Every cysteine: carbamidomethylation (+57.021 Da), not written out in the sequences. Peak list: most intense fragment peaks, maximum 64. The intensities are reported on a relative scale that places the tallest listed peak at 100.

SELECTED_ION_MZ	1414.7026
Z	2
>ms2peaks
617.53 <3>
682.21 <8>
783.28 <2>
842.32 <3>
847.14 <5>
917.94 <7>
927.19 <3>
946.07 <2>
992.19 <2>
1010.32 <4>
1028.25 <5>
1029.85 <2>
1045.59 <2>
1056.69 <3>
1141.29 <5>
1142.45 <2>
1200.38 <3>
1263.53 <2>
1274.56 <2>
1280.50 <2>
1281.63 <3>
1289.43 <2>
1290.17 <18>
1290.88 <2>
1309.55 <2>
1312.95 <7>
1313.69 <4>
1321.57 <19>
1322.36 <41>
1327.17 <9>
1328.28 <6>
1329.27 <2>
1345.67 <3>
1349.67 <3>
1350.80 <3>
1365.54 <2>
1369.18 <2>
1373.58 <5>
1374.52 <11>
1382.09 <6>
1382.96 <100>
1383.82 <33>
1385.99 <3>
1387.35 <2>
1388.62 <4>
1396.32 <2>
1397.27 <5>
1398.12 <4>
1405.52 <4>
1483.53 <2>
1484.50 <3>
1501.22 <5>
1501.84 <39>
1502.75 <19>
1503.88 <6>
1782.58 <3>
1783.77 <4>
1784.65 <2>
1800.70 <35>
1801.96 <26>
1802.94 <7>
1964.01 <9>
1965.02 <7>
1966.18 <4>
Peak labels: y15 at 1501.84, y18 at 1800.70, y25++ at 1321.57, y15 13C at 1502.75, b12 at 1327.17, y19 at 1964.01, y19 13C at 1965.02, b12 13C at 1328.28, b9 at 1028.25, b8-H2O at 847.14, y18-NH3 at 1783.77, b9-H2O at 1010.32, p-H2O++ at 1405.52, y13 at 1345.67, y15-NH3 at 1484.50, y12 at 1274.56, b12-H2O at 1309.55
Peptide matches:
- SVPM[Oxidation]STVFYPSDGVATEKAVELAANTK 0.90
Modifications: oxidation on M4 | Chemical formula: C124H198N30O43S | Mass error: -1.5 ppm | Backbone bonds with an ion: 6 of 26 | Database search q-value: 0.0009 | From protein: Transketolase (Tkt, P40142) | Protein positions: 439-465 | Organism: Mus musculus | Stretches of unproven order: S1-V2, P3-F8, P10-D12, G13-V14, T16-K27

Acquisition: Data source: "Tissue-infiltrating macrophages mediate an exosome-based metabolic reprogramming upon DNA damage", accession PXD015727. The sample derives from Mus musculus. Experimental condition: run type: fraction series; material: bone marrow-derived macrophage conditioned medium; medium: serum-free medium; time: 24 hours culture; extract: SDS-PAGE gel slices, in-gel trypsin digest. Proteolysis: trypsin. Instrument: LTQ Orbitrap. MS2 resolution: low (0.5 m/z tolerance).